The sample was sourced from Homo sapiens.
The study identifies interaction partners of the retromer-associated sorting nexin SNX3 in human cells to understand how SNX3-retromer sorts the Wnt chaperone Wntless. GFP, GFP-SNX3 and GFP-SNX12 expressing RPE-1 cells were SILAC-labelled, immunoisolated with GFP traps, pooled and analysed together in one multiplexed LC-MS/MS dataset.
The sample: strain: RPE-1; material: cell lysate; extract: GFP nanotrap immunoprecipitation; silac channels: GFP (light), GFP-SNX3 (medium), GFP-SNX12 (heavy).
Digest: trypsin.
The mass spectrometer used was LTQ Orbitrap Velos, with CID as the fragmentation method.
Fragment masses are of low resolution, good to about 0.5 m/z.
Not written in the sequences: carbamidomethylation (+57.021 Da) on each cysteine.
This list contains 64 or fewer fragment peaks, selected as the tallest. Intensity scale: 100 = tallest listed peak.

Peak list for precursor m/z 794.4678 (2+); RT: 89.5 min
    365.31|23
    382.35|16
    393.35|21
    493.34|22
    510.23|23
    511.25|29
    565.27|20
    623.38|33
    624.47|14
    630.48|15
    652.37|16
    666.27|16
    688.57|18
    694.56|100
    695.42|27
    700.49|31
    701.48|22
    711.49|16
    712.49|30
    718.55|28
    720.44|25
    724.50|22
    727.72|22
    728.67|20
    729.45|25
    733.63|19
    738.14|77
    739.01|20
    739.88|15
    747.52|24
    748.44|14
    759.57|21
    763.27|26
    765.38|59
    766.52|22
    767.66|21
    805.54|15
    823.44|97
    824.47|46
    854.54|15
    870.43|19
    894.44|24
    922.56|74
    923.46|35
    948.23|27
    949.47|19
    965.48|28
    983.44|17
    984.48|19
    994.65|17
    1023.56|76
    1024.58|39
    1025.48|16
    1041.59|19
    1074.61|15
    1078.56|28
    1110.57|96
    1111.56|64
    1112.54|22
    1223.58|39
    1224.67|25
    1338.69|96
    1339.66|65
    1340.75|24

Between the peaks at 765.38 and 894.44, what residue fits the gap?
The distance between the peaks is 129.06, which fits the residue mass of glutamate (E), 129.04.

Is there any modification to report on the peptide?
Yes. The peptide carries the following: a heavy SILAC label on K2 and a heavy SILAC label on K14.

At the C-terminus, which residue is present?
Lysine [K].

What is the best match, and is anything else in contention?
IK[Label:13C(6)15N(2)]DLSTVEALQNLK[Label:13C(6)15N(2)] (confidence 99%)

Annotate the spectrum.
365.31 -> b3 | 382.35 -> y3 | 510.23 -> y4 | 565.27 -> b5 | 623.38 -> y5 | 624.47 -> y5 13C | 666.27 -> b6 | 694.56 -> y6 | 695.42 -> y6 13C | 738.14 -> y13^2+ | 765.38 -> b7 | 766.52 -> b7 13C | 823.44 -> y7 | 824.47 -> y7 13C | 894.44 -> b8 | 922.56 -> y8 | 923.46 -> y8 13C | 965.48 -> b9 | 1023.56 -> y9 | 1024.58 -> y9 13C | 1078.56 -> b10 | 1110.57 -> y10 | 1111.56 -> y10 13C | 1223.58 -> y11 | 1224.67 -> y11 13C | 1338.69 -> y12 | 1339.66 -> y12 13C

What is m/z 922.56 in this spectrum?
The peak at m/z 922.56 belongs to y8, i.e. the last 8 residues (VEALQNLK), charge 1+.

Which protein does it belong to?
Acidic leucine-rich nuclear phosphoprotein 32 family member E (ANP32E, Q9BTT0), residues 100 to 113.

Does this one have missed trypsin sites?
Zero missed sites.